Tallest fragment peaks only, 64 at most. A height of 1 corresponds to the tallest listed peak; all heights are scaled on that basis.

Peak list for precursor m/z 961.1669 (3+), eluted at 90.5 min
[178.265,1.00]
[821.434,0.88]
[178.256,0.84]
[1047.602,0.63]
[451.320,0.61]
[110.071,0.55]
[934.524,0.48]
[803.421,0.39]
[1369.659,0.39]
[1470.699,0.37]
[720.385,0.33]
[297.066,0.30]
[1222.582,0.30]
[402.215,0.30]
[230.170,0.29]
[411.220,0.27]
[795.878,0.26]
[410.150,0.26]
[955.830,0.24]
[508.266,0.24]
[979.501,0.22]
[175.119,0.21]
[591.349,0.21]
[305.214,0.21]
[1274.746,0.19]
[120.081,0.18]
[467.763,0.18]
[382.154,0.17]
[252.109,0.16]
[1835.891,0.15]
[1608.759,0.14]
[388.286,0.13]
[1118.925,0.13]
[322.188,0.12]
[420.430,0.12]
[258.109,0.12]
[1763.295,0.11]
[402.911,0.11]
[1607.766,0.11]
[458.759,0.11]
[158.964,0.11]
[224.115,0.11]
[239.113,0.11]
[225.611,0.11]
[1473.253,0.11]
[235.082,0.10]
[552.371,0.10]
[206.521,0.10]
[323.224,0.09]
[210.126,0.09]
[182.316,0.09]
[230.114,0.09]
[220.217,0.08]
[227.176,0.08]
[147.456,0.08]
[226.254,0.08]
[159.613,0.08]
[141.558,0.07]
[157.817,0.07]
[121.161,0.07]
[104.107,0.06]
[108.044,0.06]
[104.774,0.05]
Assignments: 110.07 is imm(H), 120.08 is imm(F), 175.12 is y1, 224.12 is int(NH-CO), 227.18 is int(IL), 230.11 is int(TQ), 239.11 is int(HT), 252.11 is int(NH), 258.11 is int(QE), 305.21 is tag ion, 322.19 is y2, 508.27 is y3, 591.35 is b3, 720.39 is b4, 795.88 is y12-NH3²⁺, 803.42 is b5-H2O, 821.43 is b5, 934.52 is b6, 979.50 is y7, 1047.60 is b7, 1222.58 is y9, 1274.75 is b9, 1369.66 is y10, 1470.70 is y11, 1607.77 is y12, 1608.76 is y12 13C
Peptide call: [TMTpro]-GTQETILLNHTFNETQIEWFR (confident, 99%)
Elemental formula: C124[13C]7H198N32[15N]2O39
Precursor error: +2.0 ppm
Bonds covered: 13 of 20
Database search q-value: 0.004
From protein: Aconitate hydratase, mitochondrial (Aco2, Q99KI0)
Location: 747-767
Specificity: one end was not made by the enzyme
Residues the ladder does not order: G1-Q3, L8-N9, N13-E14, T15-E18

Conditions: The biological source of the sample is Mus musculus. Sample conditions: material: heart. Peptides were produced with trypsin as the protease. Instrument and fragmentation method: Orbitrap Fusion Lumos, HCD.